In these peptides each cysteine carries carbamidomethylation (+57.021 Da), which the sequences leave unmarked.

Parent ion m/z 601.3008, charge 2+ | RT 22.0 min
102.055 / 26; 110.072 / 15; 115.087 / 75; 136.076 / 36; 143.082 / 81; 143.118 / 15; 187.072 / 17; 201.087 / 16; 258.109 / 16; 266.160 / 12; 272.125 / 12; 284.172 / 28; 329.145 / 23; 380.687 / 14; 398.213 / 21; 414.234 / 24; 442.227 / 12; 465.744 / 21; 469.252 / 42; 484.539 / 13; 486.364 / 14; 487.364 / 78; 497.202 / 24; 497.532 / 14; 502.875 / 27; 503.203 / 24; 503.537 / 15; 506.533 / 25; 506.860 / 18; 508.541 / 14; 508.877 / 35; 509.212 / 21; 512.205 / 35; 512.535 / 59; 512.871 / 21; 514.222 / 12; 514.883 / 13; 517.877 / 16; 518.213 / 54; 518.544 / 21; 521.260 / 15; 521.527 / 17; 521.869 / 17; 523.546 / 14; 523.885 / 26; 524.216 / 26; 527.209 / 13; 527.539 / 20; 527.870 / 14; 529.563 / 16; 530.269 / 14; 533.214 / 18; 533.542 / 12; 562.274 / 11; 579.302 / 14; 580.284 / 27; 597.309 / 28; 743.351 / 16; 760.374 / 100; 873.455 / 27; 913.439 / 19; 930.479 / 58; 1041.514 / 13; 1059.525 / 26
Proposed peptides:
1) AAEGLYQANHK (prob. 99%)
Modified residues: none
Intensity explained: 52%
Backbone bonds with an ion: 8 of 10
Matched peaks: imm E 102.055; imm H 110.072; a2 115.087; imm Y 136.076; b2 143.082; int. EG 187.072; int. AE 201.087; int. AEG 258.109; y2-H2O 266.160; b3 272.125; y2 284.172; b4 329.145; y6++ 380.687; y3 398.213; a5 414.234; b5 442.227; y8++ 465.744; y4 469.252; y9-H2O++ 521.260; y9++ 530.269; y5-NH3 580.284; y5 597.309; y6-NH3 743.351; y6 760.374; y7 873.455; y8-NH3 913.439; y8 930.479; y9-H2O 1041.514; y9 1059.525

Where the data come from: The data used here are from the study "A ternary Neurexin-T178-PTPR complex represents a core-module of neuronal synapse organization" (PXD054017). The study covers Mus musculus and Rattus norvegicus. Enzyme used for proteolysis: trypsin.